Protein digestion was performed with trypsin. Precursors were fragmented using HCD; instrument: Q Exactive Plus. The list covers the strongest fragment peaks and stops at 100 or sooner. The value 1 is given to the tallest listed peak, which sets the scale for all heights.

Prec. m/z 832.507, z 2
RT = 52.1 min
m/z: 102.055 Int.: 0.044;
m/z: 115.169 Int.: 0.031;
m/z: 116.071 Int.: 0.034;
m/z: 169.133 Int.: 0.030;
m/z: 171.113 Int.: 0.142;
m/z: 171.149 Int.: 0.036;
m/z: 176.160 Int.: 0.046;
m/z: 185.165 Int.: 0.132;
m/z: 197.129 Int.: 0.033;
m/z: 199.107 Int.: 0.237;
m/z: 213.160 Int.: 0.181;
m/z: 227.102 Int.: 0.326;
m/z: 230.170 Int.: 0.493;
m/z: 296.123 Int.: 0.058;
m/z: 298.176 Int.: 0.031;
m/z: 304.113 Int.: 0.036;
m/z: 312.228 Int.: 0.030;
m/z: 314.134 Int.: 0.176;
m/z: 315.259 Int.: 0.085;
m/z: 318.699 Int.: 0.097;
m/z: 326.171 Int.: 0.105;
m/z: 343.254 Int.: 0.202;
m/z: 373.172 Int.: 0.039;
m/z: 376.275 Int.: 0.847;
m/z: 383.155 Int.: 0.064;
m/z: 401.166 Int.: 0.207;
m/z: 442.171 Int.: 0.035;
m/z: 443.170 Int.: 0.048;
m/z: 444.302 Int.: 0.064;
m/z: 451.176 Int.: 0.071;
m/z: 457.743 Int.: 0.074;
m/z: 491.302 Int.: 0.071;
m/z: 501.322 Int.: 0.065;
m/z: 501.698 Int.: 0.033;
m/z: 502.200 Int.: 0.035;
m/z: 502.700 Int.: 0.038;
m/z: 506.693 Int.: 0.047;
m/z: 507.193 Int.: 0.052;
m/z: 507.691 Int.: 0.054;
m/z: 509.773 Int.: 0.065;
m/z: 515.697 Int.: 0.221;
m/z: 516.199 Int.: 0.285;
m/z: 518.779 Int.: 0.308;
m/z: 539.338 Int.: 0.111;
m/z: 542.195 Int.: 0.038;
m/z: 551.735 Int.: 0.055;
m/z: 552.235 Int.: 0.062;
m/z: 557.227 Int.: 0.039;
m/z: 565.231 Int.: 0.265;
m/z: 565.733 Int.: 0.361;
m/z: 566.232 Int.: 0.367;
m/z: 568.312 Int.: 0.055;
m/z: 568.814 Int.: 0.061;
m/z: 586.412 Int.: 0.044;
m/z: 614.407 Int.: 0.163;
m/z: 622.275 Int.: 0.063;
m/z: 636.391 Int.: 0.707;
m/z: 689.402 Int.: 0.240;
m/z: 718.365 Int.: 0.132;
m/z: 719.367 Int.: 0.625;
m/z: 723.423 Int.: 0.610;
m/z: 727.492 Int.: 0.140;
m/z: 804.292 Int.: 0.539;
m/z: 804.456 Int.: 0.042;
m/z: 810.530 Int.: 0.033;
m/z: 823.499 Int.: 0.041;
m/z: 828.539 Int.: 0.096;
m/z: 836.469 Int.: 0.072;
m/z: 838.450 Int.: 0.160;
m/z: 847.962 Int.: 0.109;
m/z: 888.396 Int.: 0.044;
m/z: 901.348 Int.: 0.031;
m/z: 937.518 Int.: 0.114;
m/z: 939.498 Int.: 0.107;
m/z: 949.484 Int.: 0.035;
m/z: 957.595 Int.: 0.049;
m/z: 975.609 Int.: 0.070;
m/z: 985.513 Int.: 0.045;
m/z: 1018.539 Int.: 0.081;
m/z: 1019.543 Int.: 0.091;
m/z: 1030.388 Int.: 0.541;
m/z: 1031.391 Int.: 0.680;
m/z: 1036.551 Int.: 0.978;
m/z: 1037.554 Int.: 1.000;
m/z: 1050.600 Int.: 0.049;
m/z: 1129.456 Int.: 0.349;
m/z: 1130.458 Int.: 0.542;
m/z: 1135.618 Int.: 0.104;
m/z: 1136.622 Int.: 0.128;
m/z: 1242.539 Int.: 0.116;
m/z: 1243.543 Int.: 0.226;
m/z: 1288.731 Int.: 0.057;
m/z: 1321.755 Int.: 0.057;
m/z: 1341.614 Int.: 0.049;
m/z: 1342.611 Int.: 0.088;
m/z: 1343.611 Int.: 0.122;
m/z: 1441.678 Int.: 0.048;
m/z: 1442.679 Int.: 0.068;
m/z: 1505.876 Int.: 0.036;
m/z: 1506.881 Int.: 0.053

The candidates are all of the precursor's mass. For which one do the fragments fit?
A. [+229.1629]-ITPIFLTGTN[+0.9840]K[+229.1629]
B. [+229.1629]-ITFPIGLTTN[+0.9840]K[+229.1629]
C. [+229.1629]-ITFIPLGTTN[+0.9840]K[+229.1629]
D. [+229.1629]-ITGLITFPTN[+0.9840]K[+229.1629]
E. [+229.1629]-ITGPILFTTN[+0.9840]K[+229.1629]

D fits best. Counting the matched b and y ions gives 6 for A, 6 for B, 6 for C, 15 for D and 7 for E.

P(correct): 99%
Matched peaks: 230.170 tag ion, 315.259 a1, 343.254 b1, 376.275 y1, 444.302 b2, 491.302 y2, 501.322 b3, 586.412 a4, 614.407 b4, 689.402 y4, 727.492 b5, 810.530 b6-H2O, 823.499 precursor-H2O^2, 828.539 b6, 836.469 y5, 937.518 y6, 957.595 b7-H2O, 975.609 b7, 1050.600 y7, 1288.731 b10, 1321.755 y10